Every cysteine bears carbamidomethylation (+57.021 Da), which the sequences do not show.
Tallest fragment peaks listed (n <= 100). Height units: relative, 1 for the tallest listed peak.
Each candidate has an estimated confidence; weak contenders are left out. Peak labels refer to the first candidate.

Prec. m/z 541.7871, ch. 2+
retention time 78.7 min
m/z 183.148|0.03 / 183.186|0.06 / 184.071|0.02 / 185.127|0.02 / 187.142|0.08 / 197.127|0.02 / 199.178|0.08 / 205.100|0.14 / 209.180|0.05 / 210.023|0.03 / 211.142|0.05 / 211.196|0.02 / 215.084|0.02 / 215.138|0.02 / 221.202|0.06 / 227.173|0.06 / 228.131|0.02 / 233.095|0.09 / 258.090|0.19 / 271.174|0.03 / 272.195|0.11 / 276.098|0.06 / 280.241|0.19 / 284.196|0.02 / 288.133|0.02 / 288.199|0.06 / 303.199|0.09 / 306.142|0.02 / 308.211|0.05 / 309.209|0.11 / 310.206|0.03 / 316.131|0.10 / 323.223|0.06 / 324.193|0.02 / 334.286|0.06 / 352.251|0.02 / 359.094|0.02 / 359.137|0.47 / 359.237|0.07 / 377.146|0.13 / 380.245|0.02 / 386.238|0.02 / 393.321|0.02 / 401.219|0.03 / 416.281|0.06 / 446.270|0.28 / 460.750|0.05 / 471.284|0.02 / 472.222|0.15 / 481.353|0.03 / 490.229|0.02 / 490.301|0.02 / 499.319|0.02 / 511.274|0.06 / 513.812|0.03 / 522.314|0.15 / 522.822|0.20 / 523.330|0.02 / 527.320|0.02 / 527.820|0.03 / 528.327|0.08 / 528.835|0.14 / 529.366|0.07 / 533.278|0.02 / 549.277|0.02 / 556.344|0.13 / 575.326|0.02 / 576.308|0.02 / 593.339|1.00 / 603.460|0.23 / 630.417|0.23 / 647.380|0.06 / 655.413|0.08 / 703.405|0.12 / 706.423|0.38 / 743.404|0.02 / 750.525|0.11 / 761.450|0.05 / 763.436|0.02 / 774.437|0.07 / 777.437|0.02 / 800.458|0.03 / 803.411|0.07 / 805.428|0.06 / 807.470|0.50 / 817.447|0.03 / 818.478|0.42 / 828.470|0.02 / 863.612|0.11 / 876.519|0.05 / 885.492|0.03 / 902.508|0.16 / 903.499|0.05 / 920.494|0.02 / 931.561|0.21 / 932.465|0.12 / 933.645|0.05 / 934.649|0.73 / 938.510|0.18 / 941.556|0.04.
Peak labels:
y2 +LR	288.199
y3 +A	359.237
y4 +S	446.270
y5 +F	593.339
y6 +L	706.423
y7 +T	807.470
y8 +M	938.510
b2 +(carb)-TM	276.098
b3 +T	377.146
b4 +L	490.229
y2-NH3	271.174
y5-H2O	575.326
y5-NH3	576.308
y8-H2O	920.494
y8-H2O^2	460.750
b2-H2O	258.090
b3-H2O	359.137
b4-H2O	472.222
p-NH3^2	533.278
int. FSA-H2O	288.133
int. FSA	306.142
Peptide call: (carb)-TMTLFSALR
Chance of being right: 0.99
Chemical formula: C47H79N13O14S
Calculated monoisotopic mass: 1081.5590 Da
Backbone bonds with an ion: 7 of 8
Organism: Homo sapiens
Order taken from the database: L8-R9

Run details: Source organism: Homo sapiens. Proteolysis: trypsin. Tandem mass spectra were obtained by HCD.